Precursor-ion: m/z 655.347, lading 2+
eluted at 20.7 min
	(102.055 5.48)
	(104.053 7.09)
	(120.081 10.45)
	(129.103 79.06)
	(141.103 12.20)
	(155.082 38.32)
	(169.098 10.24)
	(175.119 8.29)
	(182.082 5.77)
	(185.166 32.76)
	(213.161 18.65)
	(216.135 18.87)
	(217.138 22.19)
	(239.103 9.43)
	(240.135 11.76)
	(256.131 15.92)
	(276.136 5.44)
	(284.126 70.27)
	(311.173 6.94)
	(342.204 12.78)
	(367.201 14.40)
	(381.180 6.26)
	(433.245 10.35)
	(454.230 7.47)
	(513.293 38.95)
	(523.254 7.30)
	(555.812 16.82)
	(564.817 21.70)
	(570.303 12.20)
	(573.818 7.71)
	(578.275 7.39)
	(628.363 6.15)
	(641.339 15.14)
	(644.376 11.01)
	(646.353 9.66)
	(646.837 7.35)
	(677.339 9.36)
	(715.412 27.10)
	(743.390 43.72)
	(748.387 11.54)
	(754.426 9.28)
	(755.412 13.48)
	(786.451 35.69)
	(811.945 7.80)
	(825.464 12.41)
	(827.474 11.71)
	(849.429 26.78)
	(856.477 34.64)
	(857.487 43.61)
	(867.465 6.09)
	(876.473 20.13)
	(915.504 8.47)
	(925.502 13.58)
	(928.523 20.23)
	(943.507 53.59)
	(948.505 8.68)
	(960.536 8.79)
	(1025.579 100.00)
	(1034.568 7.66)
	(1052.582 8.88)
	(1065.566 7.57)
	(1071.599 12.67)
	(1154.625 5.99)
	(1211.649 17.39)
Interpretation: MINRIDLSKGY, highly likely
Modified residues: none | Chemical formula: C57H96N16O17S | Explained intensity: 25% | Backbone bonds with an ion: 7 of 10 | Neutral mass: 1308.679 Da | Order not shown by the fragments: M1-I2, N3-I5
Annotation:
	(102.055 5.48) <n/a>
	(104.053 7.09) <imm. M>
	(120.081 10.45) <n/a>
	(129.103 79.06) <n/a>
	(141.103 12.20) <n/a>
	(155.082 38.32) <n/a>
	(169.098 10.24) <n/a>
	(175.119 8.29) <n/a>
	(182.082 5.77) <y1>
	(185.166 32.76) <n/a>
	(213.161 18.65) <n/a>
	(216.135 18.87) <n/a>
	(217.138 22.19) <a2>
	(239.103 9.43) <y2>
	(240.135 11.76) <n/a>
	(256.131 15.92) <n/a>
	(276.136 5.44) <n/a>
	(284.126 70.27) <n/a>
	(311.173 6.94) <n/a>
	(342.204 12.78) <n/a>
	(367.201 14.40) <y3>
	(381.180 6.26) <n/a>
	(433.245 10.35) <n/a>
	(454.230 7.47) <y4>
	(513.293 38.95) <n/a>
	(523.254 7.30) <n/a>
	(555.812 16.82) <b10-H2O^2+>
	(564.817 21.70) <b10^2+>
	(570.303 12.20) <n/a>
	(573.818 7.71) <n/a>
	(578.275 7.39) <n/a>
	(628.363 6.15) <b5>
	(641.339 15.14) <n/a>
	(644.376 11.01) <n/a>
	(646.353 9.66) <precursor-H2O^2+>
	(646.837 7.35) <precursor-NH3^2+>
	(677.339 9.36) <n/a>
	(715.412 27.10) <n/a>
	(743.390 43.72) <b6>
	(748.387 11.54) <n/a>
	(754.426 9.28) <n/a>
	(755.412 13.48) <n/a>
	(786.451 35.69) <n/a>
	(811.945 7.80) <n/a>
	(825.464 12.41) <n/a>
	(827.474 11.71) <n/a>
	(849.429 26.78) <n/a>
	(856.477 34.64) <b7>
	(857.487 43.61) <n/a>
	(867.465 6.09) <n/a>
	(876.473 20.13) <n/a>
	(915.504 8.47) <n/a>
	(925.502 13.58) <b8-H2O>
	(928.523 20.23) <n/a>
	(943.507 53.59) <b8>
	(948.505 8.68) <n/a>
	(960.536 8.79) <n/a>
	(1025.579 100.00) <n/a>
	(1034.568 7.66) <n/a>
	(1052.582 8.88) <n/a>
	(1065.566 7.57) <y9>
	(1071.599 12.67) <b9>
	(1154.625 5.99) <n/a>
	(1211.649 17.39) <n/a>
Probable second peptide in the scan: LVEIAEKEGAVAIAHGATGK/3 at m/z 655.37, with b2 213.16, b3 342.20, y5 433.25, y6 570.30, y7 641.34, y8 754.43, y9 825.46, y12 1052.58

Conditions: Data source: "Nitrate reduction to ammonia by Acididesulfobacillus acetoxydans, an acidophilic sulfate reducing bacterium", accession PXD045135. The biological material was derived from Acididesulfobacillus acetoxydans. Conditions of this sample: strain: DSM 29876; material: cells; medium: anoxic basal medium with glycerol and yeast extract; time: mid-exponential phase; treatment: sulfate as electron acceptor (20 mM sulfate). enzyme=trypsin. Which instrument and fragmentation? Orbitrap Exploris 480 and HCD.